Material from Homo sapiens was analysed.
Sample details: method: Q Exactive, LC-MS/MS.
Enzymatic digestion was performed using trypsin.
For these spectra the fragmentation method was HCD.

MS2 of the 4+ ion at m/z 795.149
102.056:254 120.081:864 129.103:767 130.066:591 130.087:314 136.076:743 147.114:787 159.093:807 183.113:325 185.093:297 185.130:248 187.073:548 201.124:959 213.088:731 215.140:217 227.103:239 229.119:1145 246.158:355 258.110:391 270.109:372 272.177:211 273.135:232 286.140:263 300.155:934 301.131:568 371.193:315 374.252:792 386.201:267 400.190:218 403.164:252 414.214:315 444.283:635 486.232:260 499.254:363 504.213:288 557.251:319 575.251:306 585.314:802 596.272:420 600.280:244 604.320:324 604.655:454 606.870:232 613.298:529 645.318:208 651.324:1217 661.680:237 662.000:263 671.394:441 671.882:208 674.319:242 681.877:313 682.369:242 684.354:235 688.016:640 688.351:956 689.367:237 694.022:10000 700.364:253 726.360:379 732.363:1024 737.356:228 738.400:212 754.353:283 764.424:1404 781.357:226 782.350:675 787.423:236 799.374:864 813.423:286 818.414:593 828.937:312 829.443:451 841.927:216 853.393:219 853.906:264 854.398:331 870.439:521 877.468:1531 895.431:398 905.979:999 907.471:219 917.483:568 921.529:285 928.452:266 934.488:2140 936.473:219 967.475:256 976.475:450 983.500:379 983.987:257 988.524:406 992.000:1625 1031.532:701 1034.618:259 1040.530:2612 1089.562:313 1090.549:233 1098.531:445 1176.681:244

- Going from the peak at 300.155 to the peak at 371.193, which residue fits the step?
  The step is 71.038; alanine (A) has residue mass 71.037 and matches it.

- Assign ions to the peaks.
  102.056,immonium E
129.103,y1-H2O
130.087,y1-NH3
147.114,y1
159.093,immonium W
185.093,internal DP-CO
185.130,internal LA
187.073,internal DA
201.124,a2
213.088,internal DP
227.103,internal PE
229.119,b2
258.110,internal EQ
270.109,internal PN[Deamidated]G
273.135,internal NW-CO
300.155,b3
301.131,internal NW
371.193,b4
374.252,y3
414.214,internal NWL
499.254,b5
585.314,y16^3
596.272,b6-NH3
604.320,y17^3
604.655,y17^3 13C
606.870,y11^2
613.298,b6
661.680,y19^3
671.394,y12^2
694.022,y20^3
732.363,y21^3
764.424,y14^2
781.357,b7-H2O
782.350,b7-NH3
799.374,b7
828.937,y15^2
829.443,y15^2 13C
877.468,y16^2
895.431,b8-NH3
905.979,y17^2
934.488,y18^2
936.473,y26^3
983.500,b9
992.000,y19^2
1031.532,y20-H2O^2
1040.530,y20^2
1098.531,b10

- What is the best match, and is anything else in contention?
  IDAAQNWLADPN[Deamidated]GGPEGEEQIRGALAEARK
Posterior probability: 99%

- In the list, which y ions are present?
  y1, y3, y11, y12, y14, y15, y16, y17, y18, y19, y20, y21 and y26.